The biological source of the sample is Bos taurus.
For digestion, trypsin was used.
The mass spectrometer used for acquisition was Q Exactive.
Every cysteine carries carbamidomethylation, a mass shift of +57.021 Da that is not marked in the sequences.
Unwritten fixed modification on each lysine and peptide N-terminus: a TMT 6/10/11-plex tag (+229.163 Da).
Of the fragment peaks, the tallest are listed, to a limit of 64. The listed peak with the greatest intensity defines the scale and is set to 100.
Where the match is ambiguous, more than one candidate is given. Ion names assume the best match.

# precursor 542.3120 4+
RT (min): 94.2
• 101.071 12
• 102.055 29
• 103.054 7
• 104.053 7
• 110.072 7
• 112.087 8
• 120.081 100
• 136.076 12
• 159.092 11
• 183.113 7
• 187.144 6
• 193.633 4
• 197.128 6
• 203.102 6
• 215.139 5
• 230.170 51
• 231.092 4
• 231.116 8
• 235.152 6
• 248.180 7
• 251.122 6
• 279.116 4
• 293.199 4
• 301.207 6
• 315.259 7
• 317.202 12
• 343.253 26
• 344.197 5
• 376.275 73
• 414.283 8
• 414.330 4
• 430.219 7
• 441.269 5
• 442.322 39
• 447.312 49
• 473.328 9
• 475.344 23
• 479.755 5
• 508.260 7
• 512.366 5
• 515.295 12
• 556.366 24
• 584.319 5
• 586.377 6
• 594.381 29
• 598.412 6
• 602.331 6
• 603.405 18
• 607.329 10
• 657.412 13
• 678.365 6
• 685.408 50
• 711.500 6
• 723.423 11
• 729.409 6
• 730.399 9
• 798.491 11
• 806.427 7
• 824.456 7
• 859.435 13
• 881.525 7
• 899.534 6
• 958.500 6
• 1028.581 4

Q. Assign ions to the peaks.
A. y1 +K at 376.275; y2 +V at 475.344; y3 +Q at 603.405; b1 +S at 317.202; b3 +PT at 515.295; b4 +S at 602.331; b5 +Q at 730.399; b6 +E at 859.435; b7 +V at 958.500; y3-17 at 586.377; b4-18 at 584.319; imm Q at 101.071; imm E at 102.055; imm M at 104.053; imm F at 120.081; intact tag at 230.170

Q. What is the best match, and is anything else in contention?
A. SPTSQEVMFLTIQVK
How sure: 99%

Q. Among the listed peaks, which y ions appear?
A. y1, y2 and y3.

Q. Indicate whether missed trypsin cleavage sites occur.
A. None were missed.

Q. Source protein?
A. Alpha-2-macroglobulin (A2M, Q7SIH1), residues 94 to 108.